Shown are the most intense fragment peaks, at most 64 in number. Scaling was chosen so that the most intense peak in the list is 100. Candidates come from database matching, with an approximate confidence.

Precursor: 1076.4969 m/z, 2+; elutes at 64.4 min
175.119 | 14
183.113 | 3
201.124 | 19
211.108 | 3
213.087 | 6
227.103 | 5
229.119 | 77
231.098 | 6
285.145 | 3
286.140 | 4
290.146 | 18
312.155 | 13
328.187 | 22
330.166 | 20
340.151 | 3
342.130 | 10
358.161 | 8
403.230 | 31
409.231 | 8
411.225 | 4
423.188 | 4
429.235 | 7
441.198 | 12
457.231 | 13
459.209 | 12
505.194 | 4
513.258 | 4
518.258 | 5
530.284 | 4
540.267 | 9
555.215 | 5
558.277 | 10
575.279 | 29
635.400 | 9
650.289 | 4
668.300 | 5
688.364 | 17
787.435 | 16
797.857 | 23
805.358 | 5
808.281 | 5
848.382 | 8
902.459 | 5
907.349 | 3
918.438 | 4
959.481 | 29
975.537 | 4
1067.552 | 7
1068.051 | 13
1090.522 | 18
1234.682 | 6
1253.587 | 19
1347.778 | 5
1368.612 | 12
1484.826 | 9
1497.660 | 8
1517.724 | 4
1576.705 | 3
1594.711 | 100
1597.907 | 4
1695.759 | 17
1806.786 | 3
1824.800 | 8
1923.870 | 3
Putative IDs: {"VEVETPEDYMGDVIGDLN[+0.9840]R": "almost certain, 99%"}
Modified residues: deamidation on N18
Formula: C91H142N22O36S
Monoisotopic mass: 2150.9678 Da
Error: +5.3 ppm
Share of listed intensity explained: 83%
Source protein: Elongation factor G (fusA, Q7N9B2)
Protein positions: 616-634
Fragment annotation:
175.119  y1
290.146  y2
403.230  y3
518.258  y4
575.279  y5
688.364  y6
787.435  y7
902.459  y8
959.481  y9
1090.522  y10
1253.587  y11
1368.612  y12
1497.660  y13
1594.711  y14
797.857  y14++
1695.759  y15
848.382  y15++
1824.800  y16
1923.870  y17
229.119  b2
328.187  b3
457.231  b4
558.277  b5
1576.705  y14-H2O
1806.786  y16-H2O
211.108  b2-H2O
540.267  b5-H2O
201.124  a2
429.235  a4
530.284  a5
213.087  int(ET-H2O)
227.103  int(PE)
231.098  int(ET)
286.140  int(IGD)
312.155  int(VET-H2O)
330.166  int(VET)
340.151  int(EVE-H2O)
342.130  int(PED)
358.161  int(EVE)
459.209  int(EVET)
505.194  int(PEDY)

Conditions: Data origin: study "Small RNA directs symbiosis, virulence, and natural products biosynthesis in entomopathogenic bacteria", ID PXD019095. The sample material stems from Photorhabdus laumondii. The protein sample was treated with trypsin for digestion. Instrument of acquisition: Q Exactive.